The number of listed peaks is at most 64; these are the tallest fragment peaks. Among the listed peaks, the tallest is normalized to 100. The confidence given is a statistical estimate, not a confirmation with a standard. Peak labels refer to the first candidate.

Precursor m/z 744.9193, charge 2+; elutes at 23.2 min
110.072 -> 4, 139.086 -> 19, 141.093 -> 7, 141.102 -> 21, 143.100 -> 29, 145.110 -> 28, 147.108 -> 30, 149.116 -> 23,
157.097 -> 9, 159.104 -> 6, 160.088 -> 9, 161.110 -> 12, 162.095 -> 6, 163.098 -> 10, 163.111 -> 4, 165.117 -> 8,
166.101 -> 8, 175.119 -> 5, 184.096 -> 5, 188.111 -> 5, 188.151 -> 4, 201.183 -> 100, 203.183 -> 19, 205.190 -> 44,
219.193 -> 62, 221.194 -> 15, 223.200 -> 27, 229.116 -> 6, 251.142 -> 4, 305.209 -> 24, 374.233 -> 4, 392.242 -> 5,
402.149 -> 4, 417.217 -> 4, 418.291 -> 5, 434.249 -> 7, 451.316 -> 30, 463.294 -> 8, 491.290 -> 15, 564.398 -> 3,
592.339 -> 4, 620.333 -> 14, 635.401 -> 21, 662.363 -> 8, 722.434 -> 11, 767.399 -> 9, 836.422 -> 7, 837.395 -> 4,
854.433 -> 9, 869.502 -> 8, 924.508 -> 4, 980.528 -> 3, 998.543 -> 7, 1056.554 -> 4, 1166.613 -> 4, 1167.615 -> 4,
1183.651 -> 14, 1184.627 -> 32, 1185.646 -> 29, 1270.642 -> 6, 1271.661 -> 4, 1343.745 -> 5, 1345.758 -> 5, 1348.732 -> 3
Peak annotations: tag ion at 305.209, y1 at 451.316, a1 at 463.294, b1 at 491.290, a2 at 592.339, b2 at 620.333, y3 at 635.401, y4 at 722.434, b3 at 767.399, b4-H2O at 836.422, b4 at 854.433, y5 at 869.502, y6-H2O at 980.528, y6 at 998.543
Proposed peptide: [+304.2054]-WEFSPSK[+304.2054] 0.99
Modified residues: an iTRAQ 8-plex tag on the N-terminus and an iTRAQ 8-plex tag on K7 | Monoisotopic mass: 1487.8234 Da | Precursor error: +0.4 ppm | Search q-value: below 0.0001 | Organism: Acanthochromis polyacanthus

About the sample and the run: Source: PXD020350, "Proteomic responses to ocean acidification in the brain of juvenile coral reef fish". The sample originates from Acanthochromis polyacanthus. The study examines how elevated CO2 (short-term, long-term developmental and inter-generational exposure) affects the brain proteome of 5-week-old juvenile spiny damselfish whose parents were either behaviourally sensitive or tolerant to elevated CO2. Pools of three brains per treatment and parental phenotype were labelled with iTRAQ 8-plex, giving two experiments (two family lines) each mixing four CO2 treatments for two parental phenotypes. Digested with trypsin. Instrument: Q Exactive HF.